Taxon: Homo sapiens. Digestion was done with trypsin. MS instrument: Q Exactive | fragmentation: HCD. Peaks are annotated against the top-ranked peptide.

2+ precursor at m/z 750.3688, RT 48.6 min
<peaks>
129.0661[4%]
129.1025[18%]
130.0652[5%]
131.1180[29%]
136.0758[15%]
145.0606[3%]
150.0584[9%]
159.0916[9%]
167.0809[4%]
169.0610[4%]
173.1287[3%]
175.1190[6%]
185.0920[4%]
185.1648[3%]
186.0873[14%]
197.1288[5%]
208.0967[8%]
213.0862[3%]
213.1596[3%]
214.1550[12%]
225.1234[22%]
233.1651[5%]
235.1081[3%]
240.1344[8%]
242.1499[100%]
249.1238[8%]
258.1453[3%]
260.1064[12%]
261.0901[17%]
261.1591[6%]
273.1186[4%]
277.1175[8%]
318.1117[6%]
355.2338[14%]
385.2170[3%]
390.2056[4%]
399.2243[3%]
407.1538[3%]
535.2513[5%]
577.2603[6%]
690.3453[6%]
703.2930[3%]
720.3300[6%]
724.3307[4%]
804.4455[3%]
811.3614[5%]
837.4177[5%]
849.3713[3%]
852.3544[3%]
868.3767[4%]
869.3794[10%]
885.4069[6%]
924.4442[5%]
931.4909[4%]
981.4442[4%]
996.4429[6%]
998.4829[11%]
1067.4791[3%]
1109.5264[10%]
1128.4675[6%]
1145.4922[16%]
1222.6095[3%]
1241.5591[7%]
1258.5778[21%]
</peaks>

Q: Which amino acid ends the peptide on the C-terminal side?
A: Methionine, symbol M.

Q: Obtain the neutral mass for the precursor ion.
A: Neutral mass: 1498.723 Da; formula: (m/z − 1.00728) × 2.

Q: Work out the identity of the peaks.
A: y_1 +M = 150.06, y_8 = 869.38, y_10 +FE = 1145.49, y_11 +I = 1258.58, b_2 +IQ = 242.15, b_3 +I = 355.23, b_8 = 931.49, b_11 +FSG = 1222.61, y_2-18 = 260.11, y_2-17 = 261.09, y_3-17 = 318.11, y_8-17 = 852.35, y_10-17 = 1128.47, y_11-17 = 1241.56, b_2-17 = 225.12, a_2 = 214.16, int(SG) = 145.06, int(GQ) = 186.09, int(IF-28) = 233.17, int(FS) = 235.11, int(EK-18) = 240.13, int(FE-28) = 249.12, int(EK) = 258.15, int(IF) = 261.16, int(SGQ) = 273.12, int(FE) = 277.12, int(GDFS) = 407.15

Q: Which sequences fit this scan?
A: IQIFEKGDFSGQM [99%]

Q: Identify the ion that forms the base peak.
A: The signal at m/z 242.1499 is annotated b_2: the first 2 residues (IQ), charge 1+.

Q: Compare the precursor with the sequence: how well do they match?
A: The error is +7.0 ppm, given a calculated m/z of 750.3636.

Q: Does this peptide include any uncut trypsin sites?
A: 1; cleavage was missed after K6.

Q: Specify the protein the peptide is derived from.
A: Gamma-crystallin S (CRYGS, P22914), residues 96 to 108.